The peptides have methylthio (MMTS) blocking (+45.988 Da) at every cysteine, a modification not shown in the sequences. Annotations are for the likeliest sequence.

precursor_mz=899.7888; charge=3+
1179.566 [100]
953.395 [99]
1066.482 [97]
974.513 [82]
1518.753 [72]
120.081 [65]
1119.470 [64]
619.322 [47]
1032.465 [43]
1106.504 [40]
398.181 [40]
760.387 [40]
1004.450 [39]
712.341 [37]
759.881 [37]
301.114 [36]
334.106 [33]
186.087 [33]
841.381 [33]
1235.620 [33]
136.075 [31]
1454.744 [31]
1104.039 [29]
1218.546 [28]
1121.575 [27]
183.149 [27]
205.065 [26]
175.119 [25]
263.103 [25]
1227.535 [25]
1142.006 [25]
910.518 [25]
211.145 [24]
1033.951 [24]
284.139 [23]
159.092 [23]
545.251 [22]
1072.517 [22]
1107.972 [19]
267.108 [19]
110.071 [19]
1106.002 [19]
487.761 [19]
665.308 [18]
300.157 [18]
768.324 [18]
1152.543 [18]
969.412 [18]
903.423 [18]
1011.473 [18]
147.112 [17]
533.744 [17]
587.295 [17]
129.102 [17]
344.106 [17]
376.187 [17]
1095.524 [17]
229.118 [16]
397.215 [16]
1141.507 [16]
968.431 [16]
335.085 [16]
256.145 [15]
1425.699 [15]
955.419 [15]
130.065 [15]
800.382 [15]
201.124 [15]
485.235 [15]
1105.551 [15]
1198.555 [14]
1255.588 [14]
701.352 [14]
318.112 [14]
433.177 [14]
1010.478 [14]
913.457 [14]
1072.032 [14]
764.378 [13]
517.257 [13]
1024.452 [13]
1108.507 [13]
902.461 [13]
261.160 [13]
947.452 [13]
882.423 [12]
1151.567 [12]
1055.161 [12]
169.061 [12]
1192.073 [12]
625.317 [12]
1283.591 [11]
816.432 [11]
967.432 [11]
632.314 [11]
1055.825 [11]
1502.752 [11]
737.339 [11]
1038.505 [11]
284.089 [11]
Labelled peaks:
* 110.071 = imm H
* 120.081 = imm F
* 129.102 = y1-18
* 147.112 = y1
* 159.092 = imm W
* 267.108 = b2
* 335.085 = internal-CGQ
* 398.181 = internal-PWN
* 487.761 = y8^2
* 533.744 = b10^2
* 545.251 = internal-PWNF
* 619.322 = b6
* 665.308 = y5
* 759.881 = y12^2
* 760.387 = y12^2 M+1
* 764.378 = y6
* 768.324 = b7
* 816.432 = y13^2
* 910.518 = y8-64
* 953.395 = b9
* 974.513 = y8
* 1066.482 = b10
* 1121.575 = y9
* 1151.567 = a11
* 1179.566 = b11
* 1235.620 = y10
* 1518.753 = y12
Proposed sequence: HEPVGVCGQIIPWNFPLVM(ox)QGWK [0.90]
Modified residues: oxidation on M19
Mass error: +14.1 ppm
Bond coverage: 12 of 22
Residues whose order the peaks leave open: H1-E2, P3-V6, G8-Q9, P12-W13, P16-L17, M19-W22

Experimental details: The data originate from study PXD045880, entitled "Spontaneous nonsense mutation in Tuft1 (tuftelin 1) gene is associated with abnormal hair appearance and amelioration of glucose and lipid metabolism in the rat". The origin of the sample is Rattus norvegicus. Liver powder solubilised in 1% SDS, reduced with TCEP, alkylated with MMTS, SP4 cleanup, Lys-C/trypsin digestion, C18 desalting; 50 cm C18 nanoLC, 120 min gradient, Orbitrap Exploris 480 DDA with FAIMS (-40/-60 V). Experimental condition: strain: BXH6 recombinant inbred; material: liver; genotype: wild type. Proteins were digested with trypsin. Instrument used: Orbitrap Exploris 480. Fragmentation used: HCD.